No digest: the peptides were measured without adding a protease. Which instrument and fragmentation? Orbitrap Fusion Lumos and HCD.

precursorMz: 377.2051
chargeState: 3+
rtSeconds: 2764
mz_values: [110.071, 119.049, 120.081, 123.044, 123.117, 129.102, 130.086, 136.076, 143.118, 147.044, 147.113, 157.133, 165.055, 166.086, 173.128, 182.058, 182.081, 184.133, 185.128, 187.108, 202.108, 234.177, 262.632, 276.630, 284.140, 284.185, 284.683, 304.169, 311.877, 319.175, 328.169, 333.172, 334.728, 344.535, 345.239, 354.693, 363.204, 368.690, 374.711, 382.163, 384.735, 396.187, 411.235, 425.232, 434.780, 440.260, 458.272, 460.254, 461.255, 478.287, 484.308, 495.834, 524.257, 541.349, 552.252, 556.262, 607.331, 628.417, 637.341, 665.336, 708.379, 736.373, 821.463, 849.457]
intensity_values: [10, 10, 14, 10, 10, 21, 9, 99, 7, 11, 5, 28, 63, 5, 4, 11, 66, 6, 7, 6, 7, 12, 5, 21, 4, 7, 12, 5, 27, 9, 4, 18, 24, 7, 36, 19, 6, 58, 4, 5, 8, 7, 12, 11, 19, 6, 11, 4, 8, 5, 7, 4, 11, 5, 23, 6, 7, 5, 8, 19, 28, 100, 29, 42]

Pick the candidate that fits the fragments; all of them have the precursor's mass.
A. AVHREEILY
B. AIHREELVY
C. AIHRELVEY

AIHREELVY, listed as B. Matched b and y ions stand at 1 for A, 9 for B and 5 for C.

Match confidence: high, 99%
Explained peaks: y1 = 182.081, b2 = 185.128, b4 = 478.287, b5 = 607.331, b5++ = 304.169, b6 = 736.373, b6++ = 368.690, b7 = 849.457, b7++ = 425.232, a2 = 157.133, a6 = 708.379, a7 = 821.463, HREE internal = 552.252, immonium H = 110.071, immonium Y = 136.076